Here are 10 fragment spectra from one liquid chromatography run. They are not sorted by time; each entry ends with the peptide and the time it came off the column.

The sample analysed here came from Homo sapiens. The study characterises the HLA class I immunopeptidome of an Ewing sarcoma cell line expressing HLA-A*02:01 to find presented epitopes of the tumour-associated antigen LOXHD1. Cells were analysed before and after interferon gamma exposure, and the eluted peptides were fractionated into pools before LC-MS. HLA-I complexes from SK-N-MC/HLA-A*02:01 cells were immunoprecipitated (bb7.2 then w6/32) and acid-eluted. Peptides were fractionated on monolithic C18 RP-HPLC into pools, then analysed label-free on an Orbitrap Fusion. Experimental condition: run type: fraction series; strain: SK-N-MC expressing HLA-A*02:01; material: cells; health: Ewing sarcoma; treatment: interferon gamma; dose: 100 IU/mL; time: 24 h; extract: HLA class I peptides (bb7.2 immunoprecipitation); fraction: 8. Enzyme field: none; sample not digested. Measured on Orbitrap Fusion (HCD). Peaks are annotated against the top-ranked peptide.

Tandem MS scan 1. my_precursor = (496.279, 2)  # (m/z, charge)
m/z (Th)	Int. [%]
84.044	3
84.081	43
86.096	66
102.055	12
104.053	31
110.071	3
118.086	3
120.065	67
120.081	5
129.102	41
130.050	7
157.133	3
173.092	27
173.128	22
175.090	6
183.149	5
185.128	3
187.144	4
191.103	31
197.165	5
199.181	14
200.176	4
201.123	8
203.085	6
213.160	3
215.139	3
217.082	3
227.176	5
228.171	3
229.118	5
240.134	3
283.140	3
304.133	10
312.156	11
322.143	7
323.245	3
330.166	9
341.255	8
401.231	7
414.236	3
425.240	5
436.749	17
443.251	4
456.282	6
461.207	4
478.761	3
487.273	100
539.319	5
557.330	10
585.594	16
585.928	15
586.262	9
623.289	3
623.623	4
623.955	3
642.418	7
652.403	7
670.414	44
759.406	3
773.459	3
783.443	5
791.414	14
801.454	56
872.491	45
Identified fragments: 120.065 -> y1 | 191.103 -> y2 | 322.143 -> y3 | 228.171 -> b2 | 341.255 -> b3 | 456.282 -> b4 | 557.330 -> b5 | 670.414 -> b6 | 801.454 -> b7 | 401.231 -> b7²⁺ | 872.491 -> b8 | 436.749 -> b8²⁺ | 102.055 -> y1-H2O | 173.092 -> y2-H2O | 304.133 -> y3-H2O | 323.245 -> b3-H2O | 539.319 -> b5-H2O | 652.403 -> b6-H2O | 783.443 -> b7-H2O | 200.176 -> a2 | 642.418 -> a6 | 773.459 -> a7 | 487.273 -> precursor-H2O²⁺ | 175.090 -> internal-MA-CO | 187.144 -> internal-TI-CO | 201.123 -> internal-LD-CO | 203.085 -> internal-MA | 213.160 -> internal-VL | 215.139 -> internal-TI | 217.082 -> internal-DT | 229.118 -> internal-LD | 312.156 -> internal-LDT-H2O | 330.166 -> internal-LDT | 443.251 -> internal-LDTI | 461.207 -> internal-DTIM | 84.081 -> immonium K-NH3 | 86.096 -> immonium L/I | 104.053 -> immonium M
Possible identities:
1) KVLDTIMAT	99%
Eluted at 57.6 min

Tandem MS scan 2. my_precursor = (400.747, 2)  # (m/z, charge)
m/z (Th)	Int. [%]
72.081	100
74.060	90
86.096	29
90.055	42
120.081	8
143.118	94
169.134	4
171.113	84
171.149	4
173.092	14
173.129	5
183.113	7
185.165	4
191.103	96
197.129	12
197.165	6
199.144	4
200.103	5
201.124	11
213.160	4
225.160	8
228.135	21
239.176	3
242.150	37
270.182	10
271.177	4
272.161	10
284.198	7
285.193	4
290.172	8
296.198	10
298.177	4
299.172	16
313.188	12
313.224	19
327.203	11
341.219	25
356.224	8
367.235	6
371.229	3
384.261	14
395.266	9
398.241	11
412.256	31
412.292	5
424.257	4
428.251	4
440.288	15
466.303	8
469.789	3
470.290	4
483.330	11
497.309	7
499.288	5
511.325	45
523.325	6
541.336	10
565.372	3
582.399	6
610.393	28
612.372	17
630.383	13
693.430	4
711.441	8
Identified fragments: 90.055 -> y1 | 191.103 -> y2 | 290.172 -> y3 | 630.383 -> y7 | 171.113 -> b2 | 284.198 -> b3 | 341.219 -> b4 | 412.256 -> b5 | 511.325 -> b6 | 610.393 -> b7 | 711.441 -> b8 | 173.092 -> y2-H2O | 272.161 -> y3-H2O | 371.229 -> y4-H2O | 499.288 -> y6-H2O | 612.372 -> y7-H2O | 693.430 -> b8-H2O | 143.118 -> a2 | 313.224 -> a4 | 384.261 -> a5 | 483.330 -> a6 | 582.399 -> a7 | 171.149 -> internal-VV-CO | 173.129 -> internal-VT-CO | 183.113 -> internal-VT-H2O | 185.165 -> internal-VL-CO | 199.144 -> internal-VV | 201.124 -> internal-VT | 213.160 -> internal-VL | 228.135 -> internal-GAV | 242.150 -> internal-LGA | 270.182 -> internal-VLG | 327.203 -> internal-GAVV | 72.081 -> immonium V | 74.060 -> immonium T | 86.096 -> immonium L/I
Possible identities:
1) AVLGAVVTA	99%
Eluted at 65.4 min

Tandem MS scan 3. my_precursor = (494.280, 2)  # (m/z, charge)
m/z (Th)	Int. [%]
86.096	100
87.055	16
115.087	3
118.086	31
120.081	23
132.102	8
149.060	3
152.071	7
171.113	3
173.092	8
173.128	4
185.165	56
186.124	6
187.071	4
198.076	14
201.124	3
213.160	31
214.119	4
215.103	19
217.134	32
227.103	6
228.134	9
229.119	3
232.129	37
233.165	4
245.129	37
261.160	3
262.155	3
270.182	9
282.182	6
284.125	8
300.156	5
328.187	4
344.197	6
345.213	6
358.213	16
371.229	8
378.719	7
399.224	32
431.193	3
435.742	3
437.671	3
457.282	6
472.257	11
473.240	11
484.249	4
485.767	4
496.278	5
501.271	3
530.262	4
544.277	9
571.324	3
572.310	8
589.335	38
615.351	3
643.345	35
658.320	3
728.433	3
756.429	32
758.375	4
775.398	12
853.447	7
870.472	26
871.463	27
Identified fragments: 118.086 -> y1 | 232.129 -> y2 | 345.213 -> y3 | 589.335 -> y5 | 775.398 -> y7 | 213.160 -> b2 | 270.182 -> b3 | 399.224 -> b4 | 496.278 -> b5 | 643.345 -> b6 | 756.429 -> b7 | 870.472 -> b8 | 214.119 -> y2-H2O | 215.103 -> y2-NH3 | 328.187 -> y3-NH3 | 572.310 -> y5-NH3 | 758.375 -> y7-NH3 | 871.463 -> y8-NH3 | 853.447 -> b8-NH3 | 185.165 -> a2 | 371.229 -> a4 | 615.351 -> a6 | 728.433 -> a7 | 485.767 -> precursor-NH3²⁺ | 171.113 -> internal-IG | 187.071 -> internal-GE | 217.134 -> internal-PF-CO | 227.103 -> internal-EP | 228.134 -> internal-LN | 233.165 -> internal-FL-CO | 245.129 -> internal-PF | 261.160 -> internal-FL | 284.125 -> internal-GEP | 300.156 -> internal-IGE | 358.213 -> internal-PFL | 431.193 -> internal-GEPF | 472.257 -> internal-PFLN | 86.096 -> immonium L/I | 87.055 -> immonium N | 120.081 -> immonium F
Possible identities:
1) VIGEPFLNV	99%
Eluted at 93.9 min

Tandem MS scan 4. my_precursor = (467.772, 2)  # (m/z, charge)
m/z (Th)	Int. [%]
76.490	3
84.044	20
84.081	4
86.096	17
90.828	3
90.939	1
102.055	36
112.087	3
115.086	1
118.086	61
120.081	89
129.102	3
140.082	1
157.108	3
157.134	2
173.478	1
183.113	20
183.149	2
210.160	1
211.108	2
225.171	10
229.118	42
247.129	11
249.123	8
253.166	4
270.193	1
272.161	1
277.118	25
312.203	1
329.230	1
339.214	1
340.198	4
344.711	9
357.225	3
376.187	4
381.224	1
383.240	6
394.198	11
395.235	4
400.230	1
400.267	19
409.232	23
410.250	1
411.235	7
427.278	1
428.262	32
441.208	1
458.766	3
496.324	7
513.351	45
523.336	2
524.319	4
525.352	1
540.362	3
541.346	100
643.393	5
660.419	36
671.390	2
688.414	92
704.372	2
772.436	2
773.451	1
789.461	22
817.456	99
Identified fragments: 118.086 -> y1 | 247.129 -> y2 | 394.198 -> y3 | 270.193 -> b2 | 357.225 -> b3 | 428.262 -> b4 | 541.346 -> b5 | 688.414 -> b6 | 344.711 -> b6²⁺ | 817.456 -> b7 | 409.232 -> b7²⁺ | 229.118 -> y2-H2O | 376.187 -> y3-H2O | 253.166 -> b2-NH3 | 339.214 -> b3-H2O | 340.198 -> b3-NH3 | 410.250 -> b4-H2O | 411.235 -> b4-NH3 | 523.336 -> b5-H2O | 524.319 -> b5-NH3 | 671.390 -> b6-NH3 | 400.230 -> b7-H2O²⁺ | 329.230 -> a3 | 400.267 -> a4 | 513.351 -> a5 | 660.419 -> a6 | 789.461 -> a7 | 458.766 -> precursor-H2O²⁺ | 249.123 -> internal-FE-CO | 272.161 -> internal-LSA | 277.118 -> internal-FE | 84.044 -> immonium E-H2O | 86.096 -> immonium L/I | 102.055 -> immonium E | 112.087 -> immonium R-NH3 | 120.081 -> immonium F
Possible identities:
1) RLSAIFEV	99%
Eluted at 75.7 min

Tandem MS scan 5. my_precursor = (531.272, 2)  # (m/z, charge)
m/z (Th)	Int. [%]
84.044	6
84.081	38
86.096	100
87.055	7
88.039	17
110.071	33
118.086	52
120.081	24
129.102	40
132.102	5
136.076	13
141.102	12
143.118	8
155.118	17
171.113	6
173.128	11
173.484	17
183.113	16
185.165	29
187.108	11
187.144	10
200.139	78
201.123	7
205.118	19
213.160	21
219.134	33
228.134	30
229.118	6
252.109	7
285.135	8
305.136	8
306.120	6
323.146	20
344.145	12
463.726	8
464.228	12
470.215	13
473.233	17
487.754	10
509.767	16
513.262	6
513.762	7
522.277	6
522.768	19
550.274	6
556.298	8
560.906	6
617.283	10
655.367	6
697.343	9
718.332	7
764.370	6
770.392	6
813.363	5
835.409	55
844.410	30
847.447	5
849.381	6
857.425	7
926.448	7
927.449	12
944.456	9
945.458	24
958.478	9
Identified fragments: 118.086 -> y1 | 205.118 -> y2 | 849.381 -> y8 | 213.160 -> b2 | 556.298 -> b5 | 655.367 -> b6 | 770.392 -> b7 | 857.425 -> b8 | 944.456 -> b9 | 187.108 -> y2-H2O | 926.448 -> b9-H2O | 185.165 -> a2 | 344.145 -> internal-LDD | 86.096 -> immonium L/I | 88.039 -> immonium D
Possible identities:
1) VILDDVDSSV	99%
Looks chimeric with: NIANHFFTV, 2+, precursor 531.77. Ions: 219.134 -> y2 | 228.134 -> b2 | 550.274 -> b5 | 697.343 -> b6 | 764.370 -> y6 | 835.409 -> y7 | 844.410 -> b7 | 945.458 -> b8
Eluted at 72.2 min

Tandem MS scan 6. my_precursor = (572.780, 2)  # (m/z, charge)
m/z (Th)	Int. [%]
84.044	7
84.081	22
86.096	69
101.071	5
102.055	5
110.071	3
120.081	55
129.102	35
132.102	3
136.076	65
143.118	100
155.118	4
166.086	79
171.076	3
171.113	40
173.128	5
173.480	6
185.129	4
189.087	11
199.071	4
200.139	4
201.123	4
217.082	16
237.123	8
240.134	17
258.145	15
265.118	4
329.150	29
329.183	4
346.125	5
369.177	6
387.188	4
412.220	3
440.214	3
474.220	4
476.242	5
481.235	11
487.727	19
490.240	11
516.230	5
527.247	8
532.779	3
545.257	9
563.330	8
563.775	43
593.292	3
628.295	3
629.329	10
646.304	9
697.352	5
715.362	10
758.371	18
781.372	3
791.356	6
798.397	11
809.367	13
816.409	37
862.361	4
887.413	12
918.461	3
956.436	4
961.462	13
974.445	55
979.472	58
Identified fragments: 166.086 -> y1 | 329.150 -> y2 | 629.329 -> y5 | 758.371 -> y6 | 887.413 -> y7 | 974.445 -> y8 | 487.727 -> y8²⁺ | 171.113 -> b2 | 258.145 -> b3 | 387.188 -> b4 | 516.230 -> b5 | 715.362 -> b7 | 816.409 -> b8 | 979.472 -> b9 | 490.240 -> b9²⁺ | 956.436 -> y8-H2O | 240.134 -> b3-H2O | 369.177 -> b4-H2O | 697.352 -> b7-H2O | 798.397 -> b8-H2O | 961.462 -> b9-H2O | 481.235 -> b9-H2O²⁺ | 143.118 -> a2 | 563.775 -> precursor-H2O²⁺ | 173.128 -> internal-LS-CO | 189.087 -> internal-SE-CO | 199.071 -> internal-SE-H2O | 200.139 -> internal-KA | 201.123 -> internal-LS | 217.082 -> internal-SE | 237.123 -> internal-TY-CO | 265.118 -> internal-TY | 329.183 -> internal-EKA | 346.125 -> internal-SEE | 474.220 -> internal-SEEK | 84.044 -> immonium E-H2O | 84.081 -> immonium K-NH3 | 86.096 -> immonium L/I | 102.055 -> immonium E | 120.081 -> immonium F | 136.076 -> immonium Y
Possible identities:
1) GLSEEKATYF	99%
Eluted at 52.7 min

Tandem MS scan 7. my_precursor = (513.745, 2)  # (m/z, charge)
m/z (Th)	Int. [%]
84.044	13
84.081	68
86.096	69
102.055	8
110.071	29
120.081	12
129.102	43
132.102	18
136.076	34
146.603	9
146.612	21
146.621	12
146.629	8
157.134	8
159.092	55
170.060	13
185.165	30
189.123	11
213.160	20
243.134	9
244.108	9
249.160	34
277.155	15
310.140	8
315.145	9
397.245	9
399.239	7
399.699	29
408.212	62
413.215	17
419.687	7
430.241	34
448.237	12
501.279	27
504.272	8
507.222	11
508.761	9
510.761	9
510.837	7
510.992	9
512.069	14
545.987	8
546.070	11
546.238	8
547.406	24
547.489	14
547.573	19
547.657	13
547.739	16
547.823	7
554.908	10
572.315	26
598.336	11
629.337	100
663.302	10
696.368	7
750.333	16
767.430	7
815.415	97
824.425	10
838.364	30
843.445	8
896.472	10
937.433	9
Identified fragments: 189.123 -> y2 | 663.302 -> y6 | 750.333 -> y7 | 277.155 -> b2 | 838.364 -> b7 | 937.433 -> b8 | 249.160 -> a2 | 84.044 -> immonium E-H2O | 86.096 -> immonium L/I | 102.055 -> immonium E | 136.076 -> immonium Y
Possible identities:
1) YISPETM(+15.99)VA	99%
Eluted at 50.4 min

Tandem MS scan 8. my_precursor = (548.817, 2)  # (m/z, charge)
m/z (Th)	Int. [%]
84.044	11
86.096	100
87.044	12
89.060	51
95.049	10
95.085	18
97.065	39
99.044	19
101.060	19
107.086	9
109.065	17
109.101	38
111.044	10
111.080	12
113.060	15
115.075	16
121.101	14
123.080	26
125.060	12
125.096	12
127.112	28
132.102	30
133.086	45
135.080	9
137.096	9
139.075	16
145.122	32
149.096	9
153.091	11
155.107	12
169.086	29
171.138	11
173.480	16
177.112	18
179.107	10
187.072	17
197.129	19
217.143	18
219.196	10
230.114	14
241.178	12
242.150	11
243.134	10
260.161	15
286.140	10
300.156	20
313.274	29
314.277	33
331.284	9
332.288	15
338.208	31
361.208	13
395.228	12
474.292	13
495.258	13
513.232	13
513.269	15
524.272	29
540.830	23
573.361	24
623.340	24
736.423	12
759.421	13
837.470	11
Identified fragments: 132.102 -> y1 | 260.161 -> y2 | 361.208 -> y3 | 474.292 -> y4 | 573.361 -> y5 | 759.421 -> y7 | 338.208 -> b3 | 395.228 -> b4 | 524.272 -> b5 | 623.340 -> b6 | 736.423 -> b7 | 837.470 -> b8 | 242.150 -> y2-H2O | 243.134 -> y2-NH3 | 84.044 -> a1 | 197.129 -> a2 | 286.140 -> internal-GEV | 300.156 -> internal-LGE | 86.096 -> immonium L/I
Possible identities:
1) (-17.03)-QLLGEVLTQL	99%
Eluted at 112.3 min

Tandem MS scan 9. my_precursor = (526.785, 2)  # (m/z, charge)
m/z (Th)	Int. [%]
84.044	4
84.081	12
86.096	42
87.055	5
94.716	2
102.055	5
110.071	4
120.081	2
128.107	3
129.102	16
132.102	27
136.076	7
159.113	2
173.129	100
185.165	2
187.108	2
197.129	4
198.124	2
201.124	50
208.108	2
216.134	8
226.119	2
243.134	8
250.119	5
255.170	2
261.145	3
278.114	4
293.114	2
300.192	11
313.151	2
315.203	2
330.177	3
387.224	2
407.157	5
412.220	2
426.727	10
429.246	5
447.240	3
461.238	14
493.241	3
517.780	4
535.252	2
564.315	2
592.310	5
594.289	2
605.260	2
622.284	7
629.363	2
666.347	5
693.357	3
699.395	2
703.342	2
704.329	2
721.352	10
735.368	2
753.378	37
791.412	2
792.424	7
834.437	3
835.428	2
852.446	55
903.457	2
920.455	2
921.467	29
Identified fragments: 132.102 -> y1 | 261.145 -> y2 | 666.347 -> y5 | 753.378 -> y6 | 852.446 -> y7 | 426.727 -> y7²⁺ | 201.124 -> b2 | 300.192 -> b3 | 387.224 -> b4 | 629.363 -> b6 | 792.424 -> b7 | 921.467 -> b8 | 461.238 -> b8²⁺ | 243.134 -> y2-H2O | 735.368 -> y6-H2O | 834.437 -> y7-H2O | 835.428 -> y7-NH3 | 903.457 -> b8-H2O | 173.129 -> a2 | 517.780 -> precursor-H2O²⁺ | 159.113 -> internal-VS-CO | 187.108 -> internal-VS | 198.124 -> internal-SK-H2O | 216.134 -> internal-SK | 250.119 -> internal-NY-CO | 278.114 -> internal-NY | 293.114 -> internal-YE | 315.203 -> internal-VSK | 330.177 -> internal-SKN | 407.157 -> internal-NYE | 429.246 -> internal-VSKN | 493.241 -> internal-SKNY | 535.252 -> internal-KNYE | 84.044 -> immonium E-H2O | 84.081 -> immonium K-NH3 | 86.096 -> immonium L/I | 87.055 -> immonium N | 102.055 -> immonium E | 136.076 -> immonium Y
Possible identities:
1) SLVSKNYEI	99%
Eluted at 51.5 min

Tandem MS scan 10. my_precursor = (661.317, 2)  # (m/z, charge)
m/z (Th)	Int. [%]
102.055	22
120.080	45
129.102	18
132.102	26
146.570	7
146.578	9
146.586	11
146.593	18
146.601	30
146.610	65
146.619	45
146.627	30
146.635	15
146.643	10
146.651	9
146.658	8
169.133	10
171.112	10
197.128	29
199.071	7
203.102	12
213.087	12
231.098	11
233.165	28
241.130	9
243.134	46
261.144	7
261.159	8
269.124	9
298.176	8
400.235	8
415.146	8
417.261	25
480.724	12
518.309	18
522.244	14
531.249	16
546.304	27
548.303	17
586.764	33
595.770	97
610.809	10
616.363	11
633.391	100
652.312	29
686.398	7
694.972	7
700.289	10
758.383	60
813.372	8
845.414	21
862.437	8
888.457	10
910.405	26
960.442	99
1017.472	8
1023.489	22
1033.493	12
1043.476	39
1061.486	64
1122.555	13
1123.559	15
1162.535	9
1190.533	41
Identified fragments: 132.102 -> y1 | 261.144 -> y2 | 261.159 -> b2 | 417.261 -> b3 | 546.304 -> b4 | 758.383 -> b6 | 845.414 -> b7 | 960.442 -> b8 | 480.724 -> b8²⁺ | 1061.486 -> b9 | 531.249 -> b9²⁺ | 1190.533 -> b10 | 595.770 -> b10²⁺ | 243.134 -> y2-H2O | 400.235 -> b3-NH3 | 1043.476 -> b9-H2O | 522.244 -> b9-H2O²⁺ | 586.764 -> b10-H2O²⁺ | 233.165 -> a2 | 518.309 -> a4 | 1033.493 -> a9 | 1162.535 -> a10 | 652.312 -> precursor-H2O²⁺ | 203.102 -> internal-TE-CO | 213.087 -> internal-PD | 231.098 -> internal-TE | 415.146 -> internal-PDSD | 102.055 -> immonium E | 120.080 -> immonium F
Possible identities:
1) FLREPDSDTEL	99%
Eluted at 55.7 min